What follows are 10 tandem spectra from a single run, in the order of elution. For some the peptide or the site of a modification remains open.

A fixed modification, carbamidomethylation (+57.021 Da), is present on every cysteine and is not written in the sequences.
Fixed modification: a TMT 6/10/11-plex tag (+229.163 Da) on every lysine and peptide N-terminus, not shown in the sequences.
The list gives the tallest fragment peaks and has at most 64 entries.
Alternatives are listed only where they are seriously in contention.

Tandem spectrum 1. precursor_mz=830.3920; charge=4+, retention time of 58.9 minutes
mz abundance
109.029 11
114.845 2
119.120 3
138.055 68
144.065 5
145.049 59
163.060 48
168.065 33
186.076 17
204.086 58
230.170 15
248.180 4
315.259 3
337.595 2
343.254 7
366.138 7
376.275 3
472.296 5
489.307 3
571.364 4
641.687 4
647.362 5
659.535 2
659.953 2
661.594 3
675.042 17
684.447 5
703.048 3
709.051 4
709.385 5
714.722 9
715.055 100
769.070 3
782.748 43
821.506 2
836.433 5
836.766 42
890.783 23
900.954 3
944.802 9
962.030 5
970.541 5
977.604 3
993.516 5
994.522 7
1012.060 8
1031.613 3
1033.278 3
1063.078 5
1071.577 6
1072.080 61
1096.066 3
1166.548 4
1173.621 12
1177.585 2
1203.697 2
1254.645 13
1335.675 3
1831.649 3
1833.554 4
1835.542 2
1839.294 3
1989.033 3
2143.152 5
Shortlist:
  IEVLHRPEN(+1378.48)CSK 90%
Peak identities:
138.055	ox HexNAc fragment
144.065	ox HexNAc fragment
168.065	ox HexNAc-2H2O
186.076	ox HexNAc-H2O
204.086	ox HexNAc
230.170	whole tag
315.259	a1
343.254	b1
366.138	ox HexHexNAc
376.275	y1
472.296	b2
489.307	b6 2+
571.364	b3
647.362	Y0 3+
684.447	b4
715.055	Y1 3+
782.748	Y2 3+
821.506	b5
836.766	Y3 3+
890.783	Y4 3+
944.802	Y5 3+
970.541	Y0 2+
977.604	b6
1072.080	Y1 2+
1173.621	Y2 2+
1203.697	b8
1254.645	Y3 2+
1335.675	Y4 2+
2143.152	Y1

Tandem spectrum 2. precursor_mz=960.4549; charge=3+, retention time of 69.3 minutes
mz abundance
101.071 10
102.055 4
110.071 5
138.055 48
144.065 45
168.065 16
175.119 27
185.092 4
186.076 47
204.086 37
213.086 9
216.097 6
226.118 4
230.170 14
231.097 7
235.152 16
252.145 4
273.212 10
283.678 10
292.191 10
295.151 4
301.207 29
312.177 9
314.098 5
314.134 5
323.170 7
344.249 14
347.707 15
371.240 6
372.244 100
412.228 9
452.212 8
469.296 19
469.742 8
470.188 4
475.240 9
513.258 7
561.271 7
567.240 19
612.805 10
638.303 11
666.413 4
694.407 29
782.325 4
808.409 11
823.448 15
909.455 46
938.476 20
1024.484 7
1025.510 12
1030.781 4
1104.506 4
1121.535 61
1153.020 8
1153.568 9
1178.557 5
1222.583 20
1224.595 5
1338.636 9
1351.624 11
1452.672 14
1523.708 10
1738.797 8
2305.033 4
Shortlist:
  AAPPQEDSQATETPDTGLYYHR + O-linked sugar of composition HexNAc1 (+203.079 Da) (site open) 90%
Peak identities:
101.071	Imm-Q
102.055	Imm-E
110.071	Imm-H
138.055	ox HexNAc fragment
144.065	ox HexNAc fragment
168.065	ox HexNAc-2H2O
175.119	y1
185.092	internal PD-CO
186.076	ox HexNAc-H2O
204.086	ox HexNAc
213.086	internal PD
216.097	internal SQ
226.118	internal PQ
230.170	whole tag
231.097	internal TE
273.212	a1
295.151	y2-NH3
301.207	b1
312.177	y2
314.134	internal TPD
323.170	internal PPQ
344.249	a2
372.244	b2
452.212	internal PPQE
469.296	b3
470.188	internal PQED
475.240	y3
561.271	y9 2+
567.240	internal PPQED
638.303	y4
666.413	a5
694.407	b5
808.409	y6
823.448	b6
909.455	y7
938.476	b7
1024.484	y8
1025.510	b8
1121.535	y9
1153.020	y20 2+
1153.568	b9
1222.583	y10
1224.595	b10
1338.636	Y0 2+
1351.624	y11
1452.672	y12
1523.708	y13
1738.797	y15
2305.033	y20

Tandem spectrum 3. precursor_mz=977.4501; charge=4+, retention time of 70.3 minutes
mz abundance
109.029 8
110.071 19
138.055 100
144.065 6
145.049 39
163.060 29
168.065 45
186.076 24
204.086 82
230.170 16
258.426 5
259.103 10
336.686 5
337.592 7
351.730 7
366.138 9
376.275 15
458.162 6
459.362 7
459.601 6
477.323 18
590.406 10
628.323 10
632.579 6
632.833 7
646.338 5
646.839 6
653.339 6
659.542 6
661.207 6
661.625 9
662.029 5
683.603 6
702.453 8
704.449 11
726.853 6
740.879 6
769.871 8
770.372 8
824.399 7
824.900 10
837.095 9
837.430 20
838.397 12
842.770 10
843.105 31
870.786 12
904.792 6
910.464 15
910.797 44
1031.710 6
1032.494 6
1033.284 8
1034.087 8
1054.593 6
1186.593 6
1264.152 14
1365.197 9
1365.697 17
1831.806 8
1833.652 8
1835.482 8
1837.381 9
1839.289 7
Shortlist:
  KDTCAQECSHFN(+1378.48)LTK as its M+2 isotope 90%
Peak identities:
110.071	Imm-H
138.055	ox HexNAc fragment
144.065	ox HexNAc fragment
168.065	ox HexNAc-2H2O
186.076	ox HexNAc-H2O
204.086	ox HexNAc
230.170	whole tag
351.730	b2 2+
366.138	ox HexHexNAc
376.275	y1
477.323	y2
590.406	y3
646.338	b7 2+
646.839	b7 2+ 13C
702.453	b2
704.449	y4
769.871	b9 2+
770.372	b9 2+ 13C
838.397	b10 2+
842.770	Y0 3+
843.105	Y0 3+ 13C
910.464	Y1 3+
910.797	Y1 3+ 13C
1365.197	Y1 2+
1365.697	Y1 2+ 13C

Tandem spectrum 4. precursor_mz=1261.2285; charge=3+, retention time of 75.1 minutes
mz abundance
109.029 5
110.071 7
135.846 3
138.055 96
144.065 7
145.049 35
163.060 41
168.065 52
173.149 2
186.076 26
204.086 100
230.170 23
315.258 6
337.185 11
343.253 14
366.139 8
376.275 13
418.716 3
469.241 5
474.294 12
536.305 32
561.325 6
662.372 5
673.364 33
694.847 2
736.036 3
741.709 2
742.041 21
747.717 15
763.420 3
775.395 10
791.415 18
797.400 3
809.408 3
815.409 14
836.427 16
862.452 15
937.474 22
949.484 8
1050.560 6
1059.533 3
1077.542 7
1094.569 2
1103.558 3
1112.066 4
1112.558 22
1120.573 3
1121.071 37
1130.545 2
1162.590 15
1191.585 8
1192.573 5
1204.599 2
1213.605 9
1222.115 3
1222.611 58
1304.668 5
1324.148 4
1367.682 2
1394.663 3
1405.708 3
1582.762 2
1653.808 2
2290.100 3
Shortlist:
  LMSTEASQN(+1540.53)ITYHCK 90%
Peak identities:
110.071	Imm-H
138.055	ox HexNAc fragment
144.065	ox HexNAc fragment
168.065	ox HexNAc-2H2O
186.076	ox HexNAc-H2O
204.086	ox HexNAc
230.170	whole tag
315.258	a1
337.185	y3 2+
343.253	b1
366.139	ox HexHexNAc
376.275	y1
418.716	y4 2+
469.241	y5 2+
474.294	b2
536.305	y2
561.325	b3
662.372	b4
673.364	y3
747.717	Y0 3+
763.420	a5
791.415	b5
815.409	Y1 3+
836.427	y4
862.452	b6
937.474	y5
949.484	b7
1050.560	y6
1059.533	b8-H2O
1077.542	b8
1121.071	Y0 2+
1191.585	b9
1222.611	Y1 2+
1304.668	b10
1324.148	Y2 2+
1405.708	b11

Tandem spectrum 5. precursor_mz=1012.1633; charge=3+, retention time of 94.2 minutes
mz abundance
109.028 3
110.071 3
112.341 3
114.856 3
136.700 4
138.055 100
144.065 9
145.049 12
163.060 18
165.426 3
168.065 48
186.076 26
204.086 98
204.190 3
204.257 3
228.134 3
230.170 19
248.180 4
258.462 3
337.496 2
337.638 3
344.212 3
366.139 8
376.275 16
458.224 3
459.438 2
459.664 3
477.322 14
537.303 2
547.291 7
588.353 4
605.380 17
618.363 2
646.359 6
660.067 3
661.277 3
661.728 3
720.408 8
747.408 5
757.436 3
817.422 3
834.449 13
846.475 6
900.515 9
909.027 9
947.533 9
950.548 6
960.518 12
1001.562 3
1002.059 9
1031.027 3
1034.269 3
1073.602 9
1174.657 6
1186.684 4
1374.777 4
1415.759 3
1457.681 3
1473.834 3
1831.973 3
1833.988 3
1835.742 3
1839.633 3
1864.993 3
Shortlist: not identified

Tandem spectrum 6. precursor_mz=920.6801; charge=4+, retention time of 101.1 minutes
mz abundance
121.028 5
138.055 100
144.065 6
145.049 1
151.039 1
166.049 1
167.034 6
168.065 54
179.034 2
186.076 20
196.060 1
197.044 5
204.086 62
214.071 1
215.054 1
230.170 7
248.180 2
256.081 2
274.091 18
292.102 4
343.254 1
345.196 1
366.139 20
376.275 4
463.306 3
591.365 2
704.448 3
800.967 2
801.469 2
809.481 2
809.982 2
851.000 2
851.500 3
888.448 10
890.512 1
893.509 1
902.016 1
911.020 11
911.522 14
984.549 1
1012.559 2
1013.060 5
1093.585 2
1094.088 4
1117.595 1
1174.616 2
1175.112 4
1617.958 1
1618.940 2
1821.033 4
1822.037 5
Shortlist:
  LNASIADLQSK, glycosylated (about 2061 Da of glycan, composition uncertain), taking the precursor as the M+1 isotope peak 90%
Peak identities:
138.055	ox HexNAc fragment
144.065	ox HexNAc fragment
168.065	ox HexNAc-2H2O
186.076	ox HexNAc-H2O
204.086	ox HexNAc
230.170	whole tag
343.254	b1
366.139	ox HexHexNAc
376.275	y1
463.306	y2
591.365	y3
704.448	y4
801.469	y5-H2O
809.481	Y0 2+
809.982	Y0 2+ 13C
890.512	y6
911.020	Y1 2+
911.522	Y1 2+ 13C
1012.559	Y2 2+
1013.060	Y2 2+ 13C
1093.585	Y3 2+
1094.088	Y3 2+ 13C
1174.616	Y4 2+
1175.112	Y4 2+ 13C
1617.958	Y0
1821.033	Y1
1822.037	Y1 13C

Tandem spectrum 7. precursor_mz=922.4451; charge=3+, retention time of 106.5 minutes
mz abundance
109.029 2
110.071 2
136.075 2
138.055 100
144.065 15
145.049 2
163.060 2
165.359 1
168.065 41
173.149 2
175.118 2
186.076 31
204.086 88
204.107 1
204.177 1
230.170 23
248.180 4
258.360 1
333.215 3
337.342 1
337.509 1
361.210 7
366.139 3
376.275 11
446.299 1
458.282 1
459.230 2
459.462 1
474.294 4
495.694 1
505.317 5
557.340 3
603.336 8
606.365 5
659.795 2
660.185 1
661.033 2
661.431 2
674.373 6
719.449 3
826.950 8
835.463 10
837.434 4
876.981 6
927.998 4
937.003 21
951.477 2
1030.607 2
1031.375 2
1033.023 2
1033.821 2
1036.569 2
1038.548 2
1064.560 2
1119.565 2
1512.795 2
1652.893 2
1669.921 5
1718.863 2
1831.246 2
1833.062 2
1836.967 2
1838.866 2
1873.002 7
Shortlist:
  MLEAYN(+1095.40)LTEK 90%
Peak identities:
136.075	Imm-Y
138.055	ox HexNAc fragment
144.065	ox HexNAc fragment
168.065	ox HexNAc-2H2O
186.076	ox HexNAc-H2O
204.086	ox HexNAc
230.170	whole tag
333.215	a1
361.210	b1
366.139	ox HexHexNAc
376.275	y1
446.299	a2
474.294	b2
505.317	y2
603.336	b3
606.365	y3
674.373	b4
719.449	y4
835.463	Y0 2+
837.434	b5
937.003	Y1 2+
951.477	b6
1036.569	a7
1038.548	Y2 2+
1064.560	b7
1119.565	Y3 2+
1669.921	Y0
1873.002	Y1

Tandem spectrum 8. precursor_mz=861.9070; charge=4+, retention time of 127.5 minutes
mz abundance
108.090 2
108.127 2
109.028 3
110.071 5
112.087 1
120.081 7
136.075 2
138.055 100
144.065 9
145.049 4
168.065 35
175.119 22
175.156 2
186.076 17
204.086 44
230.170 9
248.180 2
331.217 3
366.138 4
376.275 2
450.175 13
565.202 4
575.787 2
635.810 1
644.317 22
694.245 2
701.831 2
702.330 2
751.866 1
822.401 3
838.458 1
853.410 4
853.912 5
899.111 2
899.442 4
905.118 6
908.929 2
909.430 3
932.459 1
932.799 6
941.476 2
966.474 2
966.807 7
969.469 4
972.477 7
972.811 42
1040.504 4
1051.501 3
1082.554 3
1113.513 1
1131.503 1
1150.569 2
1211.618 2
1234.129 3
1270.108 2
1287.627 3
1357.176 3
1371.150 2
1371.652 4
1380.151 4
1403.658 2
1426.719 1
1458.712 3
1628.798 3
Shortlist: unknown

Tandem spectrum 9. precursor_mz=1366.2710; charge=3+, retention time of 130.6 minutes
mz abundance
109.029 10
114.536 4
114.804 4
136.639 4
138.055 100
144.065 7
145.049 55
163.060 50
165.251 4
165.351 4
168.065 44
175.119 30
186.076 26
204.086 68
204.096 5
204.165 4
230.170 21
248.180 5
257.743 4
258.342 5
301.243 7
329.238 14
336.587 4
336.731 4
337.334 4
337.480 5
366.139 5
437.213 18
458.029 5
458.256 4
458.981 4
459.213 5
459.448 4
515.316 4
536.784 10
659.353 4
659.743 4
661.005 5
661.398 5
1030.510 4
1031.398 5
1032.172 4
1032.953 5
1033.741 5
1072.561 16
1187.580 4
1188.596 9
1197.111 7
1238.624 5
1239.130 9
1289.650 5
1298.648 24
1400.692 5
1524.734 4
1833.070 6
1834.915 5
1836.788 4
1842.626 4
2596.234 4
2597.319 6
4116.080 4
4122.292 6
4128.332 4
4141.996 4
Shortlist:
  VWN(+1702.58)STFIEDYKDFDR as its M+1 isotope 90%
Peak identities:
138.055	ox HexNAc fragment
144.065	ox HexNAc fragment
168.065	ox HexNAc-2H2O
175.119	y1
186.076	ox HexNAc-H2O
204.086	ox HexNAc
230.170	whole tag
301.243	a1
329.238	b1
366.139	ox HexHexNAc
437.213	y3
515.316	b2
536.784	y6 2+
1072.561	y6
1187.580	y7
1197.111	Y0 2+
1298.648	Y1 2+

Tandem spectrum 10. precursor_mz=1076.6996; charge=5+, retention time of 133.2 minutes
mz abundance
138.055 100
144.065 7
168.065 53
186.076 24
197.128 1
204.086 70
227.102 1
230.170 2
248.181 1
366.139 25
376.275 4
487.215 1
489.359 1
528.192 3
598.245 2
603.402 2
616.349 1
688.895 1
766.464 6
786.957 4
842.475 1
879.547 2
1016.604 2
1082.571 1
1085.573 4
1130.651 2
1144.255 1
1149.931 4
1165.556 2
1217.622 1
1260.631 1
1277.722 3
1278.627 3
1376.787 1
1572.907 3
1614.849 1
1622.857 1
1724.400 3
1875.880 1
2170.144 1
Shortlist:
  ESGLNMTLPEENQPVVFNHIYNIK plus an N-glycan near 2134 Da; its composition is open, taking the precursor as the M+1 isotope peak 90%
Peak identities:
138.055	ox HexNAc fragment
144.065	ox HexNAc fragment
168.065	ox HexNAc-2H2O
186.076	ox HexNAc-H2O
197.128	internal PV
204.086	ox HexNAc
227.102	internal PE
230.170	whole tag
366.139	ox HexHexNAc
376.275	y1
489.359	y2
528.192	ox Hex2HexNAc
598.245	internal PEENQ
603.402	y3
616.349	b4
688.895	y9 2+
766.464	y4
786.957	y11 2+
842.475	y12-NH3 2+
879.547	y5
1016.604	y6
1085.573	y16 2+
1130.651	y7
1149.931	Y1 3+
1217.622	Y2 3+
1277.722	y8
1376.787	y9
1572.907	y11
1622.857	Y0 2+
1724.400	Y1 2+
2170.144	y16

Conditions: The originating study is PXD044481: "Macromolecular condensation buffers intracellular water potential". Sample organism: Mus musculus. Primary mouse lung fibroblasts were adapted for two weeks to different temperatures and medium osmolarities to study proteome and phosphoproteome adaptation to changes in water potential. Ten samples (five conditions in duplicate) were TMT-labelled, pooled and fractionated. Experimental condition: material: primary lung fibroblasts; tmt channels: control, hypoosmotic, hyperosmotic, low temperature, high temperature (duplicates) mixed in one run. enzyme=trypsin. For these measurements the instrument was Q Exactive and fragmentation was done by HCD.